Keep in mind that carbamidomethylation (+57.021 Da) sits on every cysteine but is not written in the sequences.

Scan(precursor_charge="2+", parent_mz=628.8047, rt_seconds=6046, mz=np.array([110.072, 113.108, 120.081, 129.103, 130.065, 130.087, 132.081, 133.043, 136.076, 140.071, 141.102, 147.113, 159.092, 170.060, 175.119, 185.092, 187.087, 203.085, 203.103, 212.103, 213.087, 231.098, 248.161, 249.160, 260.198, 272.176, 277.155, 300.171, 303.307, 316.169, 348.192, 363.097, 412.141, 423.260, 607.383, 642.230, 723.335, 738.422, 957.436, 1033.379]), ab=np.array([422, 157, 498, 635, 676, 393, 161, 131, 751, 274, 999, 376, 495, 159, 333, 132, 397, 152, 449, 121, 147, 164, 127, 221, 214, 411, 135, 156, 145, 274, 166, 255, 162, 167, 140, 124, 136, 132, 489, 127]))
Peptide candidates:
#1 LWSFSCDLTK (prob. 0.90)
PTMs: only the fixed ones
Molecular formula: C57H85N13O17S
Calculated monoisotopic mass: 1255.5907 Da
Matched intensity: 35%
Cleavages seen: 4 of 9
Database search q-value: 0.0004
Taxon: Mus musculus
Order not fixed by the main ion series: L1-W2, S3-F4, S5-L8
Identified fragments: 120.081 F immonium; 129.103 y1-H2O; 130.087 y1-NH3; 133.043 C(cam) immonium; 147.113 y1; 159.092 W immonium; 248.161 y2; 272.176 a2; 300.171 b2; 363.097 int SCD; 723.335 y6; 957.436 y8
Further peaks fit a co-eluting peptide: TECNHYNNIMALYLK, charge 3, m/z 628.63; its peaks: 231.098 b2; 260.198 y2; 423.260 y3; 607.383 y5; 642.230 b5; 738.422 y6; 1033.379 b8

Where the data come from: Origin (species): Mus musculus. Recorded for this sample: strain: C57BL/6J; material: isolated lung alveolar type 2 cells; genotype: wild type (WT/CreERT). Cleavage enzyme: trypsin. These are HCD spectra acquired on Q Exactive HF.